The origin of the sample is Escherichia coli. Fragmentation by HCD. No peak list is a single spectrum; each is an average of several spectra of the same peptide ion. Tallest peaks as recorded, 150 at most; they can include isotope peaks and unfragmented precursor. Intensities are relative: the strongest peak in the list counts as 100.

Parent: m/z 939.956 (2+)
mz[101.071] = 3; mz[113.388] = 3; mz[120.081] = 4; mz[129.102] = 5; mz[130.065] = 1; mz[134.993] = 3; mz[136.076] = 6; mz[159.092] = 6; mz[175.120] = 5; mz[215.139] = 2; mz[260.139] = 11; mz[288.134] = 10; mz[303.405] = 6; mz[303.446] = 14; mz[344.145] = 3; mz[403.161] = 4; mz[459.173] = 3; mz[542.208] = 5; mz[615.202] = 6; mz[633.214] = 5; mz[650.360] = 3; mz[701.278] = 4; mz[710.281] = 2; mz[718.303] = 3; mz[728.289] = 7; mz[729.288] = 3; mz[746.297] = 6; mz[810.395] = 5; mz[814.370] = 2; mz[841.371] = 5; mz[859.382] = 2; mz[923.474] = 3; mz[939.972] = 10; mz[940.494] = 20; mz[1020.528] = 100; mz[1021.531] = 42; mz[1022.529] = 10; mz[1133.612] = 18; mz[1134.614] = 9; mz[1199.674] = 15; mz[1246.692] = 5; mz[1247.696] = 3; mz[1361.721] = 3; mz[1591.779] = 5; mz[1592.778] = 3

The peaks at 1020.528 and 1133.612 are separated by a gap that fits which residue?
Delta = 113.084; match: leucine or isoleucine (L/I) (residue mass 113.084).

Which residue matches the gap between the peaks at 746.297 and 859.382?
The gap amounts to 113.085; the matching residue is leucine or isoleucine (L/I) at residue mass 113.084.

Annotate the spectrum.
175.120	y1 +R
650.360	y5
810.395	y6 +C[Carbamidomethyl]
923.474	y7 +L
1020.528	y8 +P
1133.612	y9 +L
1246.692	y10 +L
1361.721	y11 +D
1591.779	y13 +DD
288.134	b2 +TW
403.161	b3 +D
633.214	b5 +DD
746.297	b6 +L
859.382	b7 +L
615.202	b5-18
728.289	b6-18
841.371	b7-18
260.139	a2
718.303	a6
344.145	internal DDL
459.173	internal DDDL
101.071	Q immonium
120.081	F immonium
159.092	W immonium
729.288	b6-18 M+1
1021.531	y8 M+1
1022.529	y8 M+2
1134.614	y9 M+1
1247.696	y10 M+1
1592.778	y13 M+1

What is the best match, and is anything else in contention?
TWDDDLLPLC[Carbamidomethyl]SQIFR, probability 99%